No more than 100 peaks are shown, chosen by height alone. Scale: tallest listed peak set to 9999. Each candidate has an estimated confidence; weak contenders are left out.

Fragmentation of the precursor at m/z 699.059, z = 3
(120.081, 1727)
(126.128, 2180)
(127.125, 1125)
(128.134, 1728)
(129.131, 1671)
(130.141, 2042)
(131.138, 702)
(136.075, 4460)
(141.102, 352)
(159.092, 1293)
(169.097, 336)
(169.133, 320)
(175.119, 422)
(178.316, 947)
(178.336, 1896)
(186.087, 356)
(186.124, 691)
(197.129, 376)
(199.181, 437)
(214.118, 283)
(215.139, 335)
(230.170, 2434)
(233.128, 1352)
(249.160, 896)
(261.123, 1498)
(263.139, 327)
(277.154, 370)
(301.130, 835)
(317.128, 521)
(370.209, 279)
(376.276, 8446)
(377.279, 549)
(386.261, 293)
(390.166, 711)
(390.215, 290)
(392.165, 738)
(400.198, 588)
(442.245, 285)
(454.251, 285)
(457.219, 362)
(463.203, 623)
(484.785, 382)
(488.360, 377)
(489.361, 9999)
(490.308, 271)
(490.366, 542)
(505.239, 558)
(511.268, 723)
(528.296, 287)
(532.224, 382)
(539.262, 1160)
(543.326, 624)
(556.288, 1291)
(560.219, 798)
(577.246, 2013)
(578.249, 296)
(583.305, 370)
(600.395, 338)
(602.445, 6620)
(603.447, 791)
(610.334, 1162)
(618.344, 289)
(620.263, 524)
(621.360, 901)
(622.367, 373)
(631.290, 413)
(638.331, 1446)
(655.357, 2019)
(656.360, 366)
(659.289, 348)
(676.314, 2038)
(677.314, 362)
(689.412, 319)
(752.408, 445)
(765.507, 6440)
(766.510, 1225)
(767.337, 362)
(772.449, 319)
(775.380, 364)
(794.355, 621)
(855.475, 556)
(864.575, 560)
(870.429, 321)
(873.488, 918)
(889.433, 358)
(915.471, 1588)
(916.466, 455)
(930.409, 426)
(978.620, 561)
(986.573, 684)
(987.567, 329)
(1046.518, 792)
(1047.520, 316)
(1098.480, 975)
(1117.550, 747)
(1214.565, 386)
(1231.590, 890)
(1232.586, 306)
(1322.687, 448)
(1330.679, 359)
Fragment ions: 126.128 = reporter, 127.125 = reporter, 128.134 = reporter, 129.131 = reporter, 130.141 = reporter, 131.138 = reporter, 136.075 = Imm-Y, 159.092 = Imm-W, 169.133 = internal VP-CO, 186.087 = internal AN, 186.124 = internal NV-CO, 197.129 = internal VP, 214.118 = internal NV, 230.170 = whole tag, 233.128 = internal PY-CO, 249.160 = internal YL-CO, 261.123 = internal PY, 263.139 = internal VY, 277.154 = internal YL, 301.130 = internal WN, 317.128 = internal MAN, 376.276 = y1, 377.279 = y1 isotope, 392.165 = internal PYM, 400.198 = internal VWN, 442.245 = b4, 457.219 = internal GVWN, 463.203 = internal PYMA, 489.361 = y2, 490.366 = y2 isotope, 528.296 = a5, 539.262 = b5-NH3, 556.288 = b5, 577.246 = internal PYMAN, 578.249 = internal PYMAN isotope, 602.445 = y3, 603.447 = y3 isotope, 638.331 = b6-NH3, 655.357 = b6, 656.360 = b6 isotope, 676.314 = internal PYMANV, 677.314 = internal PYMANV isotope, 752.408 = b7, 765.507 = y4, 766.510 = y4 isotope, 864.575 = y5, 915.471 = b8, 978.620 = y6, 1046.518 = b9, 1047.520 = b9 isotope, 1117.550 = b10, 1214.565 = b11-NH3, 1231.590 = b11, 1232.586 = b11 isotope
Call: VGVWNVPYMANVYLIK(tmt) (99%)
Explained intensity: 76%; Bonds covered: 12 of 15; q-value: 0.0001; From protein: Procollagen-lysine,2-oxoglutarate 5-dioxygenase 2 (PLOD2, O00469); Location: 453-468; Measured neutral mass: 2094.155 Da; Order not fixed by the main ion series: V1-W4

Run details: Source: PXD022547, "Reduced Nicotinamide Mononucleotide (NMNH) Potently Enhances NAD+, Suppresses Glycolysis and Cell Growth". Organism of origin: Homo sapiens. Digestion protease: trypsin. Fragmentation by HCD; spectra measured on Orbitrap Fusion Lumos.